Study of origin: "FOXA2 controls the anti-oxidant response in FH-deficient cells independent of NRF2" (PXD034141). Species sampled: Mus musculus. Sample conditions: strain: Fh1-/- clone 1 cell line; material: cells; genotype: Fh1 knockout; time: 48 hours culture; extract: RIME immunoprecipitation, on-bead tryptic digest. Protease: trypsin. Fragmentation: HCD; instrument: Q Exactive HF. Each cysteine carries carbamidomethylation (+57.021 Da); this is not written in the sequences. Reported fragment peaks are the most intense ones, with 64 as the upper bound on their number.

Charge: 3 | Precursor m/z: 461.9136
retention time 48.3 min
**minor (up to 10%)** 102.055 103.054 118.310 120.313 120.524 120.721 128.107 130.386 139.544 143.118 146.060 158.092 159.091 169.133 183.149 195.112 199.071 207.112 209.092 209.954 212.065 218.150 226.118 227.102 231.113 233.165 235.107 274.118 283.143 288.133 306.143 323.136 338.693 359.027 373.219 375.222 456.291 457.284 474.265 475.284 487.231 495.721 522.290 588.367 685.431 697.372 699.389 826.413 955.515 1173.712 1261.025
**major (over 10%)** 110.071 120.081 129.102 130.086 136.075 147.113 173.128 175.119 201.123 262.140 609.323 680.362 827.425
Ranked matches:
* SLNNKFASFIDK 0.99
Molecular formula: C63H98N16O19 | Precursor mass error: -0.3 ppm | Matched intensity: 60% | Backbone bonds with an ion: 9 of 11 | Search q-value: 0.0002 | Species: Mus musculus | Measured neutral mass: 1382.719 Da | Residues the ladder does not order: S1-L2
Assigned peaks:
Imm-F	120.081
y1-H2O	129.102
y1-NH3	130.086
y1	147.113
a2	173.128
b2	201.123
int(SF-CO)	207.112
int(SF)	235.107
y2	262.140
int(FAS-H2O)	288.133
int(FAS)	306.143
y3	375.222
y4	522.290
y5	609.323
y6	680.362
y7	827.425
y8	955.515